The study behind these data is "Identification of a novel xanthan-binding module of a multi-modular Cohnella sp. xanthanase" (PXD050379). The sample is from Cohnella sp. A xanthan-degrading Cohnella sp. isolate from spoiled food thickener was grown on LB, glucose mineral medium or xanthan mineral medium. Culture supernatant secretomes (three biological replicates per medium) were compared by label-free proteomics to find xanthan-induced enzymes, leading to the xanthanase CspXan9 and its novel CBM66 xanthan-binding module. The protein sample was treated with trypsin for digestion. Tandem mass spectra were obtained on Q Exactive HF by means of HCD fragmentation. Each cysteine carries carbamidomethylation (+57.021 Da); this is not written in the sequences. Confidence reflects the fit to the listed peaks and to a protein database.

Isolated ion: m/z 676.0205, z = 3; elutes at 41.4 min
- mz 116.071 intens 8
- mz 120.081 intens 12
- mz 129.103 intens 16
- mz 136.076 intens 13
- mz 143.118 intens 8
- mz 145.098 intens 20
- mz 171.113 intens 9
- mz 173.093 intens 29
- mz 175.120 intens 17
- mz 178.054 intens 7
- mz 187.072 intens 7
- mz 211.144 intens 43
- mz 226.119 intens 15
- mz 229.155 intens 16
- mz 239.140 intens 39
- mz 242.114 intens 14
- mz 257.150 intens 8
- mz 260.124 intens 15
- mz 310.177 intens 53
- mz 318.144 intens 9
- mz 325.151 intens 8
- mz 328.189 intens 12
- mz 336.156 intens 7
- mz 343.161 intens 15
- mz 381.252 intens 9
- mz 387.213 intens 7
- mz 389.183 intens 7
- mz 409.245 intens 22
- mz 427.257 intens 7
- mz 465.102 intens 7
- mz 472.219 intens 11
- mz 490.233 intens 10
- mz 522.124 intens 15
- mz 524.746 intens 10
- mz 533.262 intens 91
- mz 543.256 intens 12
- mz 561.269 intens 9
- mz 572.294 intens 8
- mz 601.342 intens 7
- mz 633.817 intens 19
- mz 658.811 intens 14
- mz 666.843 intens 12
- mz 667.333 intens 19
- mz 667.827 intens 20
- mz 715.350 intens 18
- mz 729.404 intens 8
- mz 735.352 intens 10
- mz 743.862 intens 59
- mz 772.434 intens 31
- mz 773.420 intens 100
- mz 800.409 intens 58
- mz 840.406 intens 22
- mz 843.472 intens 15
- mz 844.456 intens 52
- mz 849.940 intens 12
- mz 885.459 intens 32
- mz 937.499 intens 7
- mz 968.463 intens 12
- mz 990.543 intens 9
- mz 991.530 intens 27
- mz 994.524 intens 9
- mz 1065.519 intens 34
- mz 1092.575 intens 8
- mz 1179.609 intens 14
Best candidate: [+42.0106]-TIAVIGYGSQGHAQAQNLR - 70%
Labelled peaks: a1 (116.071), imm. Y (136.076), y1 (175.120), a2 (229.155), b2-H2O (239.140), b2 (257.150), b3-H2O (310.177), b3 (328.189), b4-H2O (409.245), b4 (427.257), y5 (601.342), y12²⁺ (633.817), y13²⁺ (715.350), y6 (729.404), y14-NH3²⁺ (735.352), y14²⁺ (743.862), y15²⁺ (800.409), y16²⁺ (849.940), y17²⁺ (885.459), y8 (937.499), y9 (994.524)